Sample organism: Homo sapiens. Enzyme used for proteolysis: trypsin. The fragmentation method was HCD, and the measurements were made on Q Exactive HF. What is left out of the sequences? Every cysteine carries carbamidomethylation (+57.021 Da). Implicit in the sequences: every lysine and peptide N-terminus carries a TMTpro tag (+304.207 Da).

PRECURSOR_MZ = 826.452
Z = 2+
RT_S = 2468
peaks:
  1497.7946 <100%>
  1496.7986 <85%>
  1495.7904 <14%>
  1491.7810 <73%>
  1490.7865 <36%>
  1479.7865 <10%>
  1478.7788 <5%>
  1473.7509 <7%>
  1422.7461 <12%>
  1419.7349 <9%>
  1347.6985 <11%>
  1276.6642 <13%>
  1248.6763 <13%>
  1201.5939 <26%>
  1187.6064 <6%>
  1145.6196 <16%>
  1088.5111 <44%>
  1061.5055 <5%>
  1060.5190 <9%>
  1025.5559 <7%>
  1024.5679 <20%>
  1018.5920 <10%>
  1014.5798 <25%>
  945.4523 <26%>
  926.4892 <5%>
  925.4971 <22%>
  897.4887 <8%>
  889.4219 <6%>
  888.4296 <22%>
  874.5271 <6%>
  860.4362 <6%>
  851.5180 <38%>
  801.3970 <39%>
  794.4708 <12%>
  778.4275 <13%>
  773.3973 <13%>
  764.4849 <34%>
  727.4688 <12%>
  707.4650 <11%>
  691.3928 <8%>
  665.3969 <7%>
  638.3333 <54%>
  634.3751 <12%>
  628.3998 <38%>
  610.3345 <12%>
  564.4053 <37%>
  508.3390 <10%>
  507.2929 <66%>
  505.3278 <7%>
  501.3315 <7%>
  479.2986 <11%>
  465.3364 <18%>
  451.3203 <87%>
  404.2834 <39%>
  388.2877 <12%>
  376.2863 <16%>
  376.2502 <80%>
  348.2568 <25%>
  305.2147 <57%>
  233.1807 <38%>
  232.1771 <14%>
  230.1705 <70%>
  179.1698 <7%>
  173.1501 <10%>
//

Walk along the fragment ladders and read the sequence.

For the precursor at m/z 826.452 in charge state 2+, the neutral mass is 1650.889 Da.

Here is the y series, read from the C-terminus and starting from water plus a proton (19.018):
y1 451.3203: +432.3025 = K(+304.21)
y2 564.4053: +113.0850 = L/I
y3 707.4650: +143.0597 = E(+14.02)
y4 764.4849: +57.0199 = G
y5 851.5180: +87.0331 = S
y6 1014.5798: +163.0618 = Y
y7 1145.6196: +131.0398 = M
y8 1276.6642: +131.0446 = M
Last y ion to MH+: 375.23 = A with the terminal +304.21

b series, read from the N-terminus, starting from a proton (1.007):
b1 376.2502: +375.2429 = A with the terminal +304.21
b2 507.2929: +131.0427 = M
b3 638.3333: +131.0404 = M
b4 801.3970: +163.0637 = Y
b5 888.4296: +87.0326 = S
b6 945.4523: +57.0227 = G
b7 1088.5111: +143.0588 = E(+14.02)
b8 1201.5939: +113.0828 = L/I
Gap between the last b ion and the whole peptide (MH+, less water): 432.29 = K(+304.21)

This spectrum was matched to AMMYSGE[Methyl]LK, which has a computed mass of 1650.897 Da. The mass differences alone cannot distinguish L from I.

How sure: 90%
Fragment matches: 451.3203 y1+ | 376.2502 b1+ | 507.2929 b2+ | 305.2147 cleaved tag | 638.3333 b3+ | 1088.5111 b7+ | 801.3970 b4+ | 851.5180 y5+ | 564.4053 y2+ | 764.4849 y4+ | 945.4523 b6+ | 1201.5939 b8+ | 348.2568 a1+ | 1014.5798 y6+ | 888.4296 b5+ | 1145.6196 y7+ | 1276.6642 y8+ | 773.3973 a4+ | 610.3345 a3+ | 707.4650 y3+ | 479.2986 a2+ | 1060.5190 a7+ | 860.4362 a5+